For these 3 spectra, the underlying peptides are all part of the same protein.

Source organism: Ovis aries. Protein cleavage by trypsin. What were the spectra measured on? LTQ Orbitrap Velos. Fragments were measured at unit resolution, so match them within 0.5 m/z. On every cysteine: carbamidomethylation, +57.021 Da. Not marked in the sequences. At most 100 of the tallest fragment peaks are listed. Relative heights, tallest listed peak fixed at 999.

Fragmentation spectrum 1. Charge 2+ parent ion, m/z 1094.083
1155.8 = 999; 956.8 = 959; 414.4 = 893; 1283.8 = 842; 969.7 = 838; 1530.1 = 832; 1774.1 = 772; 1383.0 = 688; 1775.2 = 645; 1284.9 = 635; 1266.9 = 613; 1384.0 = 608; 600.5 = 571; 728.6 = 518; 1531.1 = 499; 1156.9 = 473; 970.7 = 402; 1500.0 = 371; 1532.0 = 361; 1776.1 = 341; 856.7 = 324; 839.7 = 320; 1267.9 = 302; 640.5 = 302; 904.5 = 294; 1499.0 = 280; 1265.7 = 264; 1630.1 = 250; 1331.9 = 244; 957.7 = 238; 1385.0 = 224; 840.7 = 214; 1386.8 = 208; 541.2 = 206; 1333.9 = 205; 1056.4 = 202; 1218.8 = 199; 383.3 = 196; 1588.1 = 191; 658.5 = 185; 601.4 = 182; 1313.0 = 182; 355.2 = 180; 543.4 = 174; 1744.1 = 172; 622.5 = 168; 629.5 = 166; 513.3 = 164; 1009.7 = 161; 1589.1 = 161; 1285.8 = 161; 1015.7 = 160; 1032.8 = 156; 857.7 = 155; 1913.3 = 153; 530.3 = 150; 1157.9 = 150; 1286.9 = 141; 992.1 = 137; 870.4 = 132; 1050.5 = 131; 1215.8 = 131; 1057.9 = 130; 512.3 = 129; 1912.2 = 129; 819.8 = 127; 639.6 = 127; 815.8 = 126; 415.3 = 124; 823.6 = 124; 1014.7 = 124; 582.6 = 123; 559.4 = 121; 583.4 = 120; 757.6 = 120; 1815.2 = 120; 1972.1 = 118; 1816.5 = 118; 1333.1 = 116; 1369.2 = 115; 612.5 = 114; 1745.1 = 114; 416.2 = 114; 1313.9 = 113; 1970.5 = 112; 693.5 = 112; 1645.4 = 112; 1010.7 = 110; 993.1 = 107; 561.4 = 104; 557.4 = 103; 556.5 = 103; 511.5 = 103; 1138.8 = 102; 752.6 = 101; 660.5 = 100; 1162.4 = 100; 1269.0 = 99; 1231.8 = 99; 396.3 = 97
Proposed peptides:
1. GFAPADVFVQWLQKGEPVAK, 99%
Ion assignments: 414.4 is y4, 543.4 is y5, 600.5 is y6, 728.6 is y7, 856.7 is y8, 969.7 is y9, 1155.8 is y10, 1283.8 is y11, 1383.0 is y12, 1530.1 is y13, 1744.1 is y15, 1815.2 is y16, 1912.2 is y17, 956.8 is y17++, 559.4 is b6, 658.5 is b7, 904.5 is b9, 1032.8 is b10, 1218.8 is b11, 1331.9 is b12, 1588.1 is b14, 1774.1 is b16, 396.3 is y4-H2O, 355.2 is b4-H2O, 640.5 is b7-H2O, 1014.7 is b10-H2O, 1015.7 is b10-NH3, 415.3 is y4 isotope, 601.4 is y6 isotope, 857.7 is y8 isotope, 970.7 is y9 isotope, 1156.9 is y10 isotope, 1284.9 is y11 isotope, 1384.0 is y12 isotope, 1531.1 is y13 isotope, 1589.1 is b14 isotope, 1745.1 is y15 isotope, 1775.2 is b16 isotope, 1913.3 is y17 isotope

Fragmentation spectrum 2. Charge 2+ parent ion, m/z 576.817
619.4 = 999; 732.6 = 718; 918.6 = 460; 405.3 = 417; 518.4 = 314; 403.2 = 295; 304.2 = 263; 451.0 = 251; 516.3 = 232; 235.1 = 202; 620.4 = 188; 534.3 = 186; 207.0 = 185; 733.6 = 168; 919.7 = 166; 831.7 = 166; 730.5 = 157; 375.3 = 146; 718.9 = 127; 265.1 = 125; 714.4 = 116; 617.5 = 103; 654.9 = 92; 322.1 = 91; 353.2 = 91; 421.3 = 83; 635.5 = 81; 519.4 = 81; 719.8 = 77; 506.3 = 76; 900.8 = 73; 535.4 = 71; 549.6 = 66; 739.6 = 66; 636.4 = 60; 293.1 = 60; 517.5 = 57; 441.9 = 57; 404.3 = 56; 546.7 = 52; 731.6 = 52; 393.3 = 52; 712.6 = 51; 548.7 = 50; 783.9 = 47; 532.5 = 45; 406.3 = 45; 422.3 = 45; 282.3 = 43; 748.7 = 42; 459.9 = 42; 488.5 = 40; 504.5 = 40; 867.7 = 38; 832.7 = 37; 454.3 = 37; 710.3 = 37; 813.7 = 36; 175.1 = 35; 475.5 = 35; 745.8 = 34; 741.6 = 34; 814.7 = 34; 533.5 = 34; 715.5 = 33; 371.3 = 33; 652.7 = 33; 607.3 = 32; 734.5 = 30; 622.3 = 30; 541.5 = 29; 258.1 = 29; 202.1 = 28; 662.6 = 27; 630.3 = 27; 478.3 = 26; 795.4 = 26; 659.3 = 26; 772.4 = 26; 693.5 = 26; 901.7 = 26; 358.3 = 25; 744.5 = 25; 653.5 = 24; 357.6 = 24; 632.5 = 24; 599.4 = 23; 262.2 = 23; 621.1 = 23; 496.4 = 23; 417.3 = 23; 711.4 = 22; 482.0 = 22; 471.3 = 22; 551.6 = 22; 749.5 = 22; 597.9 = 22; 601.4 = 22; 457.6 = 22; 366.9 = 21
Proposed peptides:
1. AYSVLTITER, 99%
Ion assignments: 175.1 is y1, 405.3 is y3, 518.4 is y4, 619.4 is y5, 732.6 is y6, 831.7 is y7, 918.6 is y8, 235.1 is b2, 322.1 is b3, 421.3 is b4, 534.3 is b5, 635.5 is b6, 601.4 is y5-H2O, 451.0 is y8-H2O++, 403.2 is b4-H2O, 516.3 is b5-H2O, 617.5 is b6-H2O, 730.5 is b7-H2O, 207.0 is a2, 393.3 is a4, 304.2 is y2 or b3-H2O, 404.3 is b4-H2O isotope, 406.3 is y3 isotope, 517.5 is b5-H2O isotope, 519.4 is y4 isotope, 535.4 is b5 isotope, 620.4 is y5 isotope, 731.6 is b7-H2O isotope, 733.6 is y6 isotope, 832.7 is y7 isotope, 919.7 is y8 isotope

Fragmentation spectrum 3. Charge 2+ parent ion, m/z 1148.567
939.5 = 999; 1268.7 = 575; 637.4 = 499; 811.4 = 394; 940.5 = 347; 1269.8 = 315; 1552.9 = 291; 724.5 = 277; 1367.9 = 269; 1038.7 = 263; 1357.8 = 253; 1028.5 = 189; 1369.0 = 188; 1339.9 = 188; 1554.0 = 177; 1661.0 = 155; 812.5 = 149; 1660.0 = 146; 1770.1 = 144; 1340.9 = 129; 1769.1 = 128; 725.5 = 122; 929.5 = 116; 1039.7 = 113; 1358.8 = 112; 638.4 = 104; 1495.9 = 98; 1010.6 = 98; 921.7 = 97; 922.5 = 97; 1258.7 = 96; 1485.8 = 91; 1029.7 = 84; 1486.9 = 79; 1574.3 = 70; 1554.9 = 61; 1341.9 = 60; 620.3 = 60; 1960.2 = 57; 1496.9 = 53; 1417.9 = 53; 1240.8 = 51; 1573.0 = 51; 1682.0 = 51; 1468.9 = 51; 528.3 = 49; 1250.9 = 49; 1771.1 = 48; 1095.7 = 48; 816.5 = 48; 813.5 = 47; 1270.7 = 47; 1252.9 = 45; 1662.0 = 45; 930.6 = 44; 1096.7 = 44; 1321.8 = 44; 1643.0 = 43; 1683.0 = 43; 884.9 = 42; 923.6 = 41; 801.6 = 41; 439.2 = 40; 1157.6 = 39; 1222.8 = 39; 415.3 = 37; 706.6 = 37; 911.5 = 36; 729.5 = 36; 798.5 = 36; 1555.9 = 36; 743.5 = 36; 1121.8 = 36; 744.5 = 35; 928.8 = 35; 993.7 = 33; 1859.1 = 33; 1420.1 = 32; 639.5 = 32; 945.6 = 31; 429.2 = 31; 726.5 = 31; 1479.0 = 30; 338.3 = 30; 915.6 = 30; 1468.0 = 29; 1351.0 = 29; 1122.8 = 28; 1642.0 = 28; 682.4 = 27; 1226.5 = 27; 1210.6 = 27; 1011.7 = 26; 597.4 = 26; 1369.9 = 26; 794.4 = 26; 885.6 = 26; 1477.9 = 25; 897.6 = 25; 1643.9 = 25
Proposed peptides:
1. IVSDISEGQVETVQSSPTTYR, 99%
Ion assignments: 338.3 is y2, 439.2 is y3, 637.4 is y5, 724.5 is y6, 811.4 is y7, 939.5 is y8, 1038.7 is y9, 1268.7 is y11, 1367.9 is y12, 1495.9 is y13, 1552.9 is y14, 1682.0 is y15, 1769.1 is y16, 415.3 is b4, 528.3 is b5, 801.6 is b8, 929.5 is b9, 1028.5 is b10, 1157.6 is b11, 1258.7 is b12, 1357.8 is b13, 1485.8 is b14, 1573.0 is b15, 1660.0 is b16, 620.3 is y5-NH3, 706.6 is y6-H2O, 794.4 is y7-NH3, 1121.8 is y10-H2O, 1477.9 is y13-H2O, 597.4 is b6-H2O, 911.5 is b9-H2O, 1010.6 is b10-H2O, 1240.8 is b12-H2O, 1339.9 is b13-H2O, 1468.9 is b14-NH3, 1642.0 is b16-H2O, 1643.0 is b16-NH3, 638.4 is y5 isotope, 725.5 is y6 isotope, 812.5 is y7 isotope, 930.6 is b9 isotope, 940.5 is y8 isotope, 1029.7 is b10 isotope, 1039.7 is y9 isotope, 1269.8 is y11 isotope, 1340.9 is b13-H2O isotope, 1358.8 is b13 isotope, 1369.0 is y12 isotope, 1486.9 is b14 isotope, 1496.9 is y13 isotope, 1554.0 is y14 isotope, 1643.9 is b16-NH3 isotope, 1661.0 is b16 isotope, 1683.0 is y15 isotope, 1770.1 is y16 isotope

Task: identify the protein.
Ig mu chain C region (JEQ12_008126, A0A835ZX73).

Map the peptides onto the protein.
IVSDISEGQVETVQSSPTTYR (222-242), AYSVLTITER (243-252), GFAPADVFVQWLQKGEPVAK (419-438).

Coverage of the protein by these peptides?
Together they cover 51 out of 1396 residues (4%).